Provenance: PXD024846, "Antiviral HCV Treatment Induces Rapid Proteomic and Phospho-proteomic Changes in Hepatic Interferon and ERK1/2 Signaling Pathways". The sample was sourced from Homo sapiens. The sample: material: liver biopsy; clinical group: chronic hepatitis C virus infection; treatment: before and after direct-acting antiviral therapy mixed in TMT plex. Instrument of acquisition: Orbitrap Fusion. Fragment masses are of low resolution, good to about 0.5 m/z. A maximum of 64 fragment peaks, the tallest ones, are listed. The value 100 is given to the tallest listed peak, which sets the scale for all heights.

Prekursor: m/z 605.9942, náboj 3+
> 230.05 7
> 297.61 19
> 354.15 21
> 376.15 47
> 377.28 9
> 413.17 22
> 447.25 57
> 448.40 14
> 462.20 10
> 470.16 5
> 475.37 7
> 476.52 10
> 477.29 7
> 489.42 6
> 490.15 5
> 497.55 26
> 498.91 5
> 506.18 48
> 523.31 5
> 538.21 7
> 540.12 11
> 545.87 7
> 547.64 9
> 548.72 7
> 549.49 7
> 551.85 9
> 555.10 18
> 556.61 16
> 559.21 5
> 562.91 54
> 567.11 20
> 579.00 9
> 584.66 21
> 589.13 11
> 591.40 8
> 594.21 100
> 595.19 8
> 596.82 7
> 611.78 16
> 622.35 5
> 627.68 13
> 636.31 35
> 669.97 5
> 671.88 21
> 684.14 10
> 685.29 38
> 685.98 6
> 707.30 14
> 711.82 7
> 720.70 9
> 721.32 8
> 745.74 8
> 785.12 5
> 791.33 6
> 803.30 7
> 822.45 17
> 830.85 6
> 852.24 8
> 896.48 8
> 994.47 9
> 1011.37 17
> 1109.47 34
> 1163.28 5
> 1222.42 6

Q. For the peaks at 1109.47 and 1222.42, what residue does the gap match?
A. A difference of 112.95 is observed; it matches leucine or isoleucine (L/I), residue mass 113.08.

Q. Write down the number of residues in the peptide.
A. 13 residues in total.

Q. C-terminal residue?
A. That is lysine (K).

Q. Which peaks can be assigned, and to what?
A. 376.15 = y1 | 447.25 = y2 | 594.21 = y3 | 297.61 = y3++ | 707.30 = y4 | 354.15 = y4++ | 822.45 = y5 | 462.20 = b7++ | 994.47 = b8 | 497.55 = b8++ | 1109.47 = b9 | 555.10 = b9++ | 1222.42 = b10 | 611.78 = b10++ | 685.29 = b11++ | 720.70 = b12++ | 538.21 = y8-H3PO4++ | 413.17 = b7-H3PO4++ | 896.48 = b8-H3PO4 | 506.18 = b9-H3PO4++ | 562.91 = b10-H3PO4++ | 636.31 = b11-H3PO4++ | 671.88 = b12-H3PO4++ | 711.82 = b12-H2O++ | 377.28 = y1 isotope | 448.40 = y2 isotope | 595.19 = y3 isotope

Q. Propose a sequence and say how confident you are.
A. (+229.16)-AITGAS(+79.97)LADIM(+15.99)AK(+229.16) (95%)

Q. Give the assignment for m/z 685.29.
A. Peak at m/z 685.29, assigned b11++: the first 11 residues (AITGASLADIM), charge 2+.

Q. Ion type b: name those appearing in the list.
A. b7, b8, b9, b10, b11 and b12.